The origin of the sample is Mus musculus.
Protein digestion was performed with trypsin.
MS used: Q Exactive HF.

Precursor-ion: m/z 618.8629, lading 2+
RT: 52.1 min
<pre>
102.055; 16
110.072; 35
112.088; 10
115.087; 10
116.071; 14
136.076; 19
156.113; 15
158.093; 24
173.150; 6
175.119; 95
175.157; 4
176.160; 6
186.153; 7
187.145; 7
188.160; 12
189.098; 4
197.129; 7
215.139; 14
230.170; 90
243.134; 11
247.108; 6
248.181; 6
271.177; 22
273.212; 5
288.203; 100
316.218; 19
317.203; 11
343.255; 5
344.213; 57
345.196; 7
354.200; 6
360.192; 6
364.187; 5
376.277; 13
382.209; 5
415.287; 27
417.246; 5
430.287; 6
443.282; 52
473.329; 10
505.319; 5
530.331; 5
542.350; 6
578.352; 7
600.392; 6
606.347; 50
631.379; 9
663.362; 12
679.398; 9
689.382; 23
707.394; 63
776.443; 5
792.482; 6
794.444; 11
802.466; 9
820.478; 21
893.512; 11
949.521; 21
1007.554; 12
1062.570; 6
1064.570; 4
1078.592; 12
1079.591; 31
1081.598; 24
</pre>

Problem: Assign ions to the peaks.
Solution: 288.203 = y2, 175.119 = y1, 230.170 = whole tag, 707.394 = b4, 344.213 = b1, 443.282 = b2, 606.347 = b3, 415.287 = a2, 158.093 = y1-NH3, 689.382 = b4-H2O, 271.177 = y2-NH3, 820.478 = b5, 949.521 = b6, 136.076 = immonium Y, 316.218 = a1, 102.055 = immonium E, 215.139 = internal TL, 794.444 = y6, 243.134 = internal LE, 893.512 = y7, 112.088 = immonium R-NH3, 631.379 = y5, 679.398 = a4, 802.466 = b5-H2O, 578.352 = a3, 187.145 = internal TL-CO, 197.129 = internal TL-H2O, 792.482 = a5, 417.246 = y3, 530.331 = y4, 364.187 = internal VYT

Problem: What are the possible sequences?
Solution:
- (+229.16)-NVYTLEIR, near certain